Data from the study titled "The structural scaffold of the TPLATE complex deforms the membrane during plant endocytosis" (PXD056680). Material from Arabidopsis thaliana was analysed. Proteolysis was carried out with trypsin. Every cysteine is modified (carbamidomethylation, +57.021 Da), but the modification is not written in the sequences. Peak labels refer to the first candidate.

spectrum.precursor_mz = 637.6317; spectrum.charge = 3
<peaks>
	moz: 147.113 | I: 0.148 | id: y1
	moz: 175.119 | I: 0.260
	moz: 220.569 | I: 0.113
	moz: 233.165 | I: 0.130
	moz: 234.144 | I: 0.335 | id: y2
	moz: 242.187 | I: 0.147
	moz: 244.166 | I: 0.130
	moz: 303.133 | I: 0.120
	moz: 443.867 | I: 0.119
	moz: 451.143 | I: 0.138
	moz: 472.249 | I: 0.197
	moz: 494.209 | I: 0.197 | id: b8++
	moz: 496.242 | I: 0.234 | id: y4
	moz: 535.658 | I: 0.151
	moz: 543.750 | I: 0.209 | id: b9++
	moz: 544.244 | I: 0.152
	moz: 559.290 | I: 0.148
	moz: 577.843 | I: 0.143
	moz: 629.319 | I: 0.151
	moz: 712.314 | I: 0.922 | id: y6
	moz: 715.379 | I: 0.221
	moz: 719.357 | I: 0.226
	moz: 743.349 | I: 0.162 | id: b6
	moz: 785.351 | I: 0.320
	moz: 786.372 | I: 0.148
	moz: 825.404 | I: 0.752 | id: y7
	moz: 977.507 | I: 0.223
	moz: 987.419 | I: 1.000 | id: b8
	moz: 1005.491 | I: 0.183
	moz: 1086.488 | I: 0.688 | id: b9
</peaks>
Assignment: [+43.0058]-SDLRPMEDVLSEFDSK
ID confidence: 0.30